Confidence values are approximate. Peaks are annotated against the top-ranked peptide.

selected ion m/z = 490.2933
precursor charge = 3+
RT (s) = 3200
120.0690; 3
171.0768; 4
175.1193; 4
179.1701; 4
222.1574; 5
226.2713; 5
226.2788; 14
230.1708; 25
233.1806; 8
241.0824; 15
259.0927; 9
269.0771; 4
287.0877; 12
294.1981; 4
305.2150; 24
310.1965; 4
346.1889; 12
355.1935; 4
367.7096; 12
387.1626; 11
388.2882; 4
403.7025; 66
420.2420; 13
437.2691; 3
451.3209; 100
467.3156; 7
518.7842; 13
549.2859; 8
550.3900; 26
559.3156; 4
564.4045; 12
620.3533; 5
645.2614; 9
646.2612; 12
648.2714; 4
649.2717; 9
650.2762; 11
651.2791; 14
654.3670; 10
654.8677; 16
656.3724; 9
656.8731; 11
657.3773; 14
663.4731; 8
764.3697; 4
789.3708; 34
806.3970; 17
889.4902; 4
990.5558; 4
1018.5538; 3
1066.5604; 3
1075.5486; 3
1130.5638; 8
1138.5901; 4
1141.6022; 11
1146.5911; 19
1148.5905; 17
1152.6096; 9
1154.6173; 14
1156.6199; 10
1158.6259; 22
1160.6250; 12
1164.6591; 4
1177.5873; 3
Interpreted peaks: 451.32 (y_1 +K[+304.2071]); 550.39 (y_2 +V); 663.47 (y_3 +I); 420.24 (b_1 +[+304.2071]-D); 346.19 (b_3++ +RD); 806.40 (b_4 +D); 403.70 (b_4++); 1018.55 (b_6 +IV); 559.32 (b_2-NH3); 789.37 (b_4-NH3); 990.56 (a_6); 387.16 (int RDD); 305.22 (cleaved tag)
Putative peptide: [+304.2071]-DRDDIVK[+304.2071] - 99%
Modified residues: a TMTpro tag on the N-terminus and a TMTpro tag on K7; Monoisotopic mass: 1467.8542 Da; Precursor error: +2.6 ppm; Intensity explained: 41%; From protein: Plasma membrane calcium-transporting ATPase 1 (Atp2b1, P11505); Observed mass: 1467.858 Da

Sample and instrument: The sample is from Rattus norvegicus. Experimental condition: material: whole brain. Protein digestion was performed with trypsin. Instrument: Orbitrap Fusion; fragmentation: HCD.